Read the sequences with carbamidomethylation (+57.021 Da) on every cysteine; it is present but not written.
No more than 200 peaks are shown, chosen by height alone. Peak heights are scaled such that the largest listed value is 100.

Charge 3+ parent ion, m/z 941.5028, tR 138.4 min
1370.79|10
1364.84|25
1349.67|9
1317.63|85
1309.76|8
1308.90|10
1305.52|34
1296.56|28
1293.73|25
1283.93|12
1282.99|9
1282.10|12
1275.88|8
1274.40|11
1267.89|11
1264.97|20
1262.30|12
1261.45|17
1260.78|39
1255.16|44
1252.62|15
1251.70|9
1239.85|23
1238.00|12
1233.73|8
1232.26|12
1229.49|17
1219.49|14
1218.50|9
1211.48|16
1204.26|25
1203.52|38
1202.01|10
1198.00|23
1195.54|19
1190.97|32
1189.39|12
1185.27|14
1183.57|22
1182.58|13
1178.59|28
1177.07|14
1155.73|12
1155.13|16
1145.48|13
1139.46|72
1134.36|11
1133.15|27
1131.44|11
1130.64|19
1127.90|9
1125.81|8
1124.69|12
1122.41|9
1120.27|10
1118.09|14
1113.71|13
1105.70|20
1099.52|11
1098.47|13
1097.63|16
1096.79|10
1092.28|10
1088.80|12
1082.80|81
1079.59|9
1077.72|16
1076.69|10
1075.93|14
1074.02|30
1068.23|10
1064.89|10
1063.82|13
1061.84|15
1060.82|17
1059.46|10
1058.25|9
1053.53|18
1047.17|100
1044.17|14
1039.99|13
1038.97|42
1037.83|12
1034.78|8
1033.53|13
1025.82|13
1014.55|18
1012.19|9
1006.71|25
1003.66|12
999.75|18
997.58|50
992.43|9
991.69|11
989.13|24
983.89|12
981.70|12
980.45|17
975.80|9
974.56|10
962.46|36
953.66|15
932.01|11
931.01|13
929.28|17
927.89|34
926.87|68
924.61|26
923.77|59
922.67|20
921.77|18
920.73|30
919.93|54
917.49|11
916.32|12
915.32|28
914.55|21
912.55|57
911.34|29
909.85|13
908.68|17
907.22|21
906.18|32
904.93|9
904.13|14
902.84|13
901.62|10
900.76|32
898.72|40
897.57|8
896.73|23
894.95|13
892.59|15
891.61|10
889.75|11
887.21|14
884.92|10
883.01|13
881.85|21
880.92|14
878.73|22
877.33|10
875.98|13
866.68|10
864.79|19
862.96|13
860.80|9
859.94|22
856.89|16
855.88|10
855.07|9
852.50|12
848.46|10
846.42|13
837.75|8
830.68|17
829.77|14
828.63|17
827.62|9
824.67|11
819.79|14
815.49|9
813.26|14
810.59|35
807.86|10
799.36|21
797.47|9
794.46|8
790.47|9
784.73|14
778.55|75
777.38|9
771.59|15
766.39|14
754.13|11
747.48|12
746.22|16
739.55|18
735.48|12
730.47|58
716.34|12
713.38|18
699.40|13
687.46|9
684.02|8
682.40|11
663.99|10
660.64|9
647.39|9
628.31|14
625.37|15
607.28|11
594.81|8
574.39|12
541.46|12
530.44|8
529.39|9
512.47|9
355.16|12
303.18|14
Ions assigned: -
Rank 1: no peptide assigned
Observed mass: 2821.487 Da

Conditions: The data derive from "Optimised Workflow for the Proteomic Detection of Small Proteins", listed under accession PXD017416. The origin of the sample is Bacillus subtilis subsp. subtilis str. 168. Experimental condition: strain: 168 trp+; material: cells; extract: Lys-C digest; method: LTQ Orbitrap Elite, CID. Fragmentation mode: CID. Expect fragment mass errors of up to 0.5 m/z.